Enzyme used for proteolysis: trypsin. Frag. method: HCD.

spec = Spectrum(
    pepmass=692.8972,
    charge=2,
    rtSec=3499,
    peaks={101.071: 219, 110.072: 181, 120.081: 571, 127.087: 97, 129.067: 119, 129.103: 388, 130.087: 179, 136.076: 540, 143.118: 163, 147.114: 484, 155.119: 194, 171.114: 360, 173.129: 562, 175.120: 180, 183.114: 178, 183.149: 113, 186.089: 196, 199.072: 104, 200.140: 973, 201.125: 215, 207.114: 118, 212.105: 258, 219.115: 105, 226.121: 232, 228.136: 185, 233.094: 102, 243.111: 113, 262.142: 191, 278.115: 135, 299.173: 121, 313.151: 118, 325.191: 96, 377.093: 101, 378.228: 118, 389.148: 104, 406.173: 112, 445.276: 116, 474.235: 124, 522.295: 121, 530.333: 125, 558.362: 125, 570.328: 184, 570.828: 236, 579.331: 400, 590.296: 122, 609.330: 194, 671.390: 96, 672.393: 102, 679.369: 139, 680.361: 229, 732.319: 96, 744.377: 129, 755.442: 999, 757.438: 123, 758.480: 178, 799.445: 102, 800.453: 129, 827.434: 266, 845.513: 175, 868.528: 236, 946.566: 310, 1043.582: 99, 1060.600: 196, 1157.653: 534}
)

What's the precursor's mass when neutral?
First m/z − 1.00728, then × 2: 1383.780 Da.

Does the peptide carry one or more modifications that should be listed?
None.

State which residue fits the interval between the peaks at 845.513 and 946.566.
The gap is 101.053, which matches threonine (T), residue mass 101.048.

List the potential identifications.
NLPNTSSIINAIK
Probability: 0.99

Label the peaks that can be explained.
a2	200.140
y11	1157.653
y1	147.114
y11^2	579.331
y1-H2O	129.103
y9	946.566
b8	827.434
y11-NH3^2	570.828
y10	1060.600
b2	228.136
y11-H2O^2	570.328
y1-NH3	130.087
y7	758.480
y8	845.513
y5	558.362
y10-NH3^2	522.295
internal INA	299.173
internal PNT	313.151
y4	445.276
y10-NH3	1043.582
b3	325.191

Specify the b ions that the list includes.
b2, b3 and b8.

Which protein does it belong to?
Glutamyl-tRNA(Gln) amidotransferase subunit B, mitochondrial (PET112, P33893), residues 243 to 255.